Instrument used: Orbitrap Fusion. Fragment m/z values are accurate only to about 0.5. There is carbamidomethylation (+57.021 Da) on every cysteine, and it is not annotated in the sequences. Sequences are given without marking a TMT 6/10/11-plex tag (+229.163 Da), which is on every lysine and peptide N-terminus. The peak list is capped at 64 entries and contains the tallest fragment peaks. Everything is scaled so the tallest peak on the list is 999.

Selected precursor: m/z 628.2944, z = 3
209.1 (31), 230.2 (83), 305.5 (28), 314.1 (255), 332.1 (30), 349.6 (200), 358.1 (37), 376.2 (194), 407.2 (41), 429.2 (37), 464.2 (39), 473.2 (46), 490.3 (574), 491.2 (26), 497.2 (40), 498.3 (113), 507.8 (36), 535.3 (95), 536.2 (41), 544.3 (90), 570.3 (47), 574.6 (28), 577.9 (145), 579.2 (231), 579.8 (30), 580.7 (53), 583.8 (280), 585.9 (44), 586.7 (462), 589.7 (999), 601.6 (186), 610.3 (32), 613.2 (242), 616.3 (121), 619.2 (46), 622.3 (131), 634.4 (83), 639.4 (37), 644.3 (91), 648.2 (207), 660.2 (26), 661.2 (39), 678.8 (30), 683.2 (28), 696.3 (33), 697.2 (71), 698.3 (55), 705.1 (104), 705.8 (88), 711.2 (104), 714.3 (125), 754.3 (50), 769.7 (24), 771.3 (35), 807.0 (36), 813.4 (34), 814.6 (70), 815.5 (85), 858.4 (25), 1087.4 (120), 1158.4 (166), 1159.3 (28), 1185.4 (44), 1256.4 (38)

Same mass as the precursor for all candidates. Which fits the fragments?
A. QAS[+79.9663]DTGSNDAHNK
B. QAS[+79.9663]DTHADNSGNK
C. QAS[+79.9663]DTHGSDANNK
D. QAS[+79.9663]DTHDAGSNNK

Best fit: A
Matches (b and y ions) = 19 for A, 11 for B, 10 for C and 10 for D.

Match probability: 99%
Fragment annotation: 376.2 y1 | 490.3 y2 | 314.1 y3++ | 349.6 y4++ | 813.4 y5 | 464.2 y6++ | 507.8 y7++ | 586.7 y9++ | 644.3 y10++ | 429.2 b2 | 711.2 b4 | 1185.4 b9 | 1256.4 b10 | 697.2 b11++ | 473.2 y2-NH3 | 610.3 y3-NH3 | 577.9 y9-H2O++ | 678.8 y11-H3PO4++ | 498.3 b3-H3PO4 | 579.2 b3-NH3 | 613.2 b4-H3PO4 | 771.3 b6-H3PO4 | 858.4 b7-H3PO4 | 1087.4 b9-H3PO4 | 544.3 b9-H3PO4++ | 1158.4 b10-H3PO4 | 579.8 b10-H3PO4++ | 648.2 b11-H3PO4++ | 705.1 b12-H3PO4++ | 714.3 b5-H3PO4 or y12-H3PO4++ | 622.3 parent-H2O+++ | 491.2 y2 isotope | 1159.3 b10-H3PO4 isotope